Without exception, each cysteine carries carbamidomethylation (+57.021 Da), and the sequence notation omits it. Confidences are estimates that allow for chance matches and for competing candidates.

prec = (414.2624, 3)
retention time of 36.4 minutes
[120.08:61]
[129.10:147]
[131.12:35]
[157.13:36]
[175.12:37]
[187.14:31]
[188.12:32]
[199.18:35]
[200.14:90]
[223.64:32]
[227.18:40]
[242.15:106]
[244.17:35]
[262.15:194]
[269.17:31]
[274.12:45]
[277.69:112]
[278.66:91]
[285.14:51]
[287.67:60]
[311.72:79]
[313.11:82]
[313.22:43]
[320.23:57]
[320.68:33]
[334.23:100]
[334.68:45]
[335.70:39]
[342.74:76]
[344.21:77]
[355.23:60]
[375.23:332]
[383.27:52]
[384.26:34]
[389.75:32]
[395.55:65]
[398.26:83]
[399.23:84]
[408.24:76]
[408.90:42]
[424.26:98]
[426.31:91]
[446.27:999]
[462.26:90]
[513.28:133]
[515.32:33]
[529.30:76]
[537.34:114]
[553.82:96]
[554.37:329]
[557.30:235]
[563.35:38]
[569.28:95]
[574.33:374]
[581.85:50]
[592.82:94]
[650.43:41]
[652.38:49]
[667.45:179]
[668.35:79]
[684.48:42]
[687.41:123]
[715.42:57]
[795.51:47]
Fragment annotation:
m/z 175.12: y1 +R
m/z 262.15: y2 +S
m/z 375.23: y3 +L
m/z 188.12: y3 2+
m/z 446.27: y4 +A
m/z 223.64: y4 2+
m/z 574.33: y5 +Q
m/z 287.67: y5 2+
m/z 687.41: y6 +L
m/z 344.21: y6 2+
m/z 408.24: y7 2+ +Q
m/z 200.14: b2 +AK
m/z 313.22: b3 +L
m/z 426.31: b4 +L
m/z 554.37: b5 +Q
m/z 277.69: b5 2+
m/z 667.45: b6 +L
m/z 334.23: b6 2+
m/z 795.51: b7 +Q
m/z 398.26: b7 2+
m/z 557.30: y5-NH3
m/z 278.66: y5-H2O 2+
m/z 335.70: y6-NH3 2+
m/z 399.23: y7-H2O 2+
m/z 537.34: b5-NH3
m/z 269.17: b5-NH3 2+
m/z 650.43: b6-NH3
m/z 389.75: b7-NH3 2+
m/z 199.18: internal LL-CO
m/z 227.18: internal LL
m/z 242.15: internal LQ
m/z 355.23: internal LLQ
Suggested sequence: AKLLQLQALSR
Chance of being right: 0.99
Could also be: none
Elemental formula: C55H101N17O15; Error: -0.8 ppm; Explained intensity: 68%; Bonds covered: 9 of 10; Neutral mass: 1239.765 Da; Order not shown by the fragments: A1-K2

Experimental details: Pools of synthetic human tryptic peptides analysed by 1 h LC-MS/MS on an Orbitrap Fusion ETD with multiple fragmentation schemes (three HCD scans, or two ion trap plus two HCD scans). Sample conditions: run type: standard. Ions fragmented via HCD. No biological sample was used; the peptides were synthesised.